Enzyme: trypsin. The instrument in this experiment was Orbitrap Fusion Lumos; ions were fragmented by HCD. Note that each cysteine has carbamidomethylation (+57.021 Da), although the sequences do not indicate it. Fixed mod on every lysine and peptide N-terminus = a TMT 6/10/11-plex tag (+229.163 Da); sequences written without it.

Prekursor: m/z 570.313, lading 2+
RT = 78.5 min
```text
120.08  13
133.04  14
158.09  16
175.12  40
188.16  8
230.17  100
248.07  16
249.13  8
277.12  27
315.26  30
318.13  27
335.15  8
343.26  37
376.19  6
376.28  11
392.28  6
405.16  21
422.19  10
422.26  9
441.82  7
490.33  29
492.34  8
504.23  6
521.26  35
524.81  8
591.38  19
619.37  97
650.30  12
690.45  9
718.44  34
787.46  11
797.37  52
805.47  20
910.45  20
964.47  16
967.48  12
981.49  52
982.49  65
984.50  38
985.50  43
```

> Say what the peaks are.
175.12 y1 +R, 335.15 y2 +C, 422.19 y3 +S, 521.26 y4 +V, 650.30 y5 +E, 797.37 y6 +F, 343.26 b1 +I, 490.33 b2 +F, 619.37 b3 +E, 718.44 b4 +V, 805.47 b5 +S, 158.09 y1-17, 318.13 y2-17, 405.16 y3-17, 504.23 y4-17, 787.46 b5-18, 315.26 a1, 591.38 a3, 690.45 a4, 248.07 internal SC, 249.13 internal FE-28, 277.12 internal FE, 376.19 internal FEV, 120.08 Imm-F, 133.04 Imm-C(cam), 230.17 tag ion

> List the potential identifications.
IFEVSCR
Probability correct: 99%
Alternatives: none